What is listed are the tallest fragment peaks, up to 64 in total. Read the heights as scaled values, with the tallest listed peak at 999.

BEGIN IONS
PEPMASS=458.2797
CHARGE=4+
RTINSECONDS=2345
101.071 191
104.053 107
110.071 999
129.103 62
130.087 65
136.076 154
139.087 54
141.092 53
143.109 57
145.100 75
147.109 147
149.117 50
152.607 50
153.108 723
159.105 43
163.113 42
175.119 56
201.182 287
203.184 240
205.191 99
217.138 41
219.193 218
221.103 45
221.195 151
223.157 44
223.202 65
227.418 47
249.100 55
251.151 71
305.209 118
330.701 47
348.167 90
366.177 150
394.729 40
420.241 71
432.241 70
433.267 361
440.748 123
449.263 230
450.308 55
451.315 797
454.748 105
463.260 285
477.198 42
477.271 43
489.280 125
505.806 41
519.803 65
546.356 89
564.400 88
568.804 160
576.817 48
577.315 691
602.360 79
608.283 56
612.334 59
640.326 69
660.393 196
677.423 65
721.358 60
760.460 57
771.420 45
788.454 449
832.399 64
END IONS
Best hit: [iTRAQ8plex]-QLNQHLDLLK[iTRAQ8plex] (confident, 99%)
Molecular formula: C68[13C]14H140N22[15N]2O22; Monoisotopic mass: 1829.0984 Da; Cleavages seen: 9 of 9; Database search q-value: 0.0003; Measured neutral mass: 1829.090 Da
Interpreted peaks: 101.071 imm(Q) | 110.071 imm(H) | 223.157 internal HL-CO | 251.151 internal HL | 305.209 cleaved tag | 366.177 internal HLD | 433.267 b1 | 451.315 y1 | 454.748 b5-NH3^2+ | 463.260 b5^2+ | 519.803 b6^2+ | 546.356 b2 | 564.400 y2 | 568.804 b7-NH3^2+ | 577.315 b7^2+ | 660.393 b3 | 760.460 a4 | 771.420 b4-NH3 | 788.454 b4

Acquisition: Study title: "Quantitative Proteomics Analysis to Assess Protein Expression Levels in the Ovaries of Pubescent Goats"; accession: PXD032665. The sample comes from Capra hircus. Experimental condition: strain: Anhui white goat; material: ovary; itraq mix: prepubertal and pubertal ovaries. Peptides were generated by digestion with trypsin. The data come from Q Exactive HF.